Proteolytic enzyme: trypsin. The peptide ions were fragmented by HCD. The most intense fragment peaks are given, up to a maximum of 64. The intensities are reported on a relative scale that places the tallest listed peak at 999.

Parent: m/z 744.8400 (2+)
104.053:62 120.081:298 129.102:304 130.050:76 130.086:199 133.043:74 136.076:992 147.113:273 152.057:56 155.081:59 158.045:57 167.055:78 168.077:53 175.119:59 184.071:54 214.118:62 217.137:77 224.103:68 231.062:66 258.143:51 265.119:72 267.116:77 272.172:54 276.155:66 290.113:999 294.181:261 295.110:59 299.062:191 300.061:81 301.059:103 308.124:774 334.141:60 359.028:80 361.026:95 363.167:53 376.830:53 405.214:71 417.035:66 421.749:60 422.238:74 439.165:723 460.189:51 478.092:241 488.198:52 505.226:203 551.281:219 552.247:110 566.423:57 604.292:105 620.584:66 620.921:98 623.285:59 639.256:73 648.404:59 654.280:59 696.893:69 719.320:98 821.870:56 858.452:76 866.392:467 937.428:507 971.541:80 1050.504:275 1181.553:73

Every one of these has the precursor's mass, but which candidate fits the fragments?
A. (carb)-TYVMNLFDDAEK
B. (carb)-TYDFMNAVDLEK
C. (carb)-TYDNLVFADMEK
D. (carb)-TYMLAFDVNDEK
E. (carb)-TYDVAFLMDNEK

D, namely (carb)-TYMLAFDVNDEK. Matched fragment ions of the b and y series: 4 for A, 4 for B, 4 for C, 13 for D and 5 for E.

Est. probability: 0.99
Peak annotations: b2-H2O at 290.113, imm(Y) at 136.076, b2 at 308.124, b3 at 439.165, y8 at 937.428, y7 at 866.392, y1-H2O at 129.102, imm(F) at 120.081, y9 at 1050.504, y1 at 147.113, y4 at 505.226, y1-NH3 at 130.086, b4 at 552.247, y5 at 604.292, y6 at 719.320, internal-YM-CO at 267.116, y10 at 1181.553, y2 at 276.155, imm(M) at 104.053, internal-VN at 214.118, internal-AFD at 334.141, internal-YM at 295.110, b5 at 623.285, y4-NH3 at 488.198, y2-H2O at 258.143